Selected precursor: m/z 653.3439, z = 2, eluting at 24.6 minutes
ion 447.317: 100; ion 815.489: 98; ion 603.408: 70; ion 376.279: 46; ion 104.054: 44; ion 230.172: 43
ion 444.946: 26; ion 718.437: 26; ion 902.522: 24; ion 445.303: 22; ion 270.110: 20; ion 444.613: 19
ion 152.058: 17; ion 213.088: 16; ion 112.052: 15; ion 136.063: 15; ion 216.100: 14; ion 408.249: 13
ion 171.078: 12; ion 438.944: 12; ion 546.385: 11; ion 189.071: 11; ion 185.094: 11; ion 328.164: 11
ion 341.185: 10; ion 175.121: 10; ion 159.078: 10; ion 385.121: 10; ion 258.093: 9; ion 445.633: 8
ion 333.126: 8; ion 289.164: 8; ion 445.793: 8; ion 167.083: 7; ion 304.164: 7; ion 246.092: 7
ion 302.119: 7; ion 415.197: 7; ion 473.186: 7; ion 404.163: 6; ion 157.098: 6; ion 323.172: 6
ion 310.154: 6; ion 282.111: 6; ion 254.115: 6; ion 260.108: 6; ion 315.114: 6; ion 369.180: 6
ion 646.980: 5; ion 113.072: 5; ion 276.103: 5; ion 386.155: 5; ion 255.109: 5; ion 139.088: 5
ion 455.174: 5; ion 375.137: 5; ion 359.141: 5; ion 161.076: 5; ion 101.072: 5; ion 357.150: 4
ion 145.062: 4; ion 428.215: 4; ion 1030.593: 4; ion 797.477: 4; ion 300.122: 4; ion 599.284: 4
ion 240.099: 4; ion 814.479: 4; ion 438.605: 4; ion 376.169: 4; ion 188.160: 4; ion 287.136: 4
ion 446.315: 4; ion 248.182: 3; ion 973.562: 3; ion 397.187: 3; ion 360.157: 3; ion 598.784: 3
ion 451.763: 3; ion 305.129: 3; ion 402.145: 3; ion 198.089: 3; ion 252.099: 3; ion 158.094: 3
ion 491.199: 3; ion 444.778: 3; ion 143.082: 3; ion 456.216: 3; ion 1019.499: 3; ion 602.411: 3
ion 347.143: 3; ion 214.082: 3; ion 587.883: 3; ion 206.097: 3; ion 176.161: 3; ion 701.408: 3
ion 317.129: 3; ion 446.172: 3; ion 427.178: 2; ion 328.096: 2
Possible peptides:
1) SGMGASPDGVAK[TMT6plex] - 0.99
Elemental formula: C51[13C]4H93N14[15N]O19S
Monoisotopic mass: 1304.6597 Da
Intensity explained: 64%
Neutral mass: 1304.673 Da
Order not shown by the fragments: S1-G2
Matched peaks: 104.054 (immonium M); 145.062 (b2); 157.098 (internal GV); 159.078 (internal AS); 161.076 (internal GM-CO); 167.083 (internal SP-H2O); 185.094 (internal SP); 189.071 (internal GM); 198.089 (internal GAS-H2O); 213.088 (internal PD); 216.100 (internal GAS); 230.172 (tag ion); 246.092 (internal GMG); 258.093 (b3-H2O); 260.108 (internal MGA); 270.110 (internal PDG); 276.103 (b3); 282.111 (internal SPD-H2O); 300.122 (internal SPD); 305.129 (a4); 315.114 (b4-H2O); 317.129 (internal GMGA); 333.126 (b4); 347.143 (internal MGAS); 369.180 (internal PDGV); 376.169 (a5); 376.279 (y1); 386.155 (b5-H2O); 404.163 (b5); 408.249 (y6²⁺); 447.317 (y2); 451.763 (y7²⁺); 473.186 (b6-H2O); 491.199 (b6); 546.385 (y3); 603.408 (y4); 701.408 (y5-NH3); 718.437 (y5); 797.477 (y6-H2O); 815.489 (y6); 902.522 (y7); 973.562 (y8)

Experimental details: A single TMT-labelled proteomics run of an Erwinia sample, apparently testing acquisition settings (Top10 HCD, isolation width 2, stepped collision energy 45, 60 min gradient). TMT-labelled peptides; LC-MS/MS with Top10 HCD, isolation window 2, stepped collision energy 45, 60 min gradient. Protease used: trypsin. Fragmentation technique: HCD.